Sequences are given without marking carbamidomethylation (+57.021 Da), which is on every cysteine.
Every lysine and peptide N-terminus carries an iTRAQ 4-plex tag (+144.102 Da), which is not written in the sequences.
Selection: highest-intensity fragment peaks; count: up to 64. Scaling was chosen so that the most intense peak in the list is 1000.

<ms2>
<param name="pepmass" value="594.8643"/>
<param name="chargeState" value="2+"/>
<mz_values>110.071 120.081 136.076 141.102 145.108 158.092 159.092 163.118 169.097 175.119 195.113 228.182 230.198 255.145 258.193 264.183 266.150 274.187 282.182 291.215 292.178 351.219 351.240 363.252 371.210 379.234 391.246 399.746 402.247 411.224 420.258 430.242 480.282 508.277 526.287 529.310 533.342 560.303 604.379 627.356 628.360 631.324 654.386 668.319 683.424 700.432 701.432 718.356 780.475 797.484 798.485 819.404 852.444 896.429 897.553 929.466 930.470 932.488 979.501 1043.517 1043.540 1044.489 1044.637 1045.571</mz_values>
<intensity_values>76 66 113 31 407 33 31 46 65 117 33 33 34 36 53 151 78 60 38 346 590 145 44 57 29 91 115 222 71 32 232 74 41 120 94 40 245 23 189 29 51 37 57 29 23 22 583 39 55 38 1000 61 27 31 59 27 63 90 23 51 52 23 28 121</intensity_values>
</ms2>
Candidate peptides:
1. FVPPALEK | 99%
Modified residues: only the fixed ones
Theoretical neutral mass: 1187.7158 Da
Precursor mass error: -1.5 ppm
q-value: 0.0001
Source protein: NAD(P)H-hydrate epimerase (Naxe, Q8K4Z3)
Protein's organism: Mus musculus
Measured neutral mass: 1187.714 Da
Interpreted peaks:
120.081: immonium F
141.102: internal PA-CO
145.108: whole tag
169.097: internal PA
195.113: internal PP
264.183: a1
266.150: internal PPA
274.187: y1-NH3
282.182: internal PAL
291.215: y1
292.178: b1
351.219: y5^2
363.252: a2
379.234: internal PPAL
391.246: b2
399.746: y6^2
402.247: y2-H2O
411.224: internal PALE
420.258: y2
508.277: internal PPALE
533.342: y3
604.379: y4
683.424: y5-H2O
701.432: y5
780.475: y6-H2O
798.485: y6
897.553: y7

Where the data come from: Sample: Mus musculus. Recorded for this sample: material: sperm; itraq mix: Cmtm4 knockout and wild type. Peptides were produced with trypsin as the protease. MS used: Q Exactive.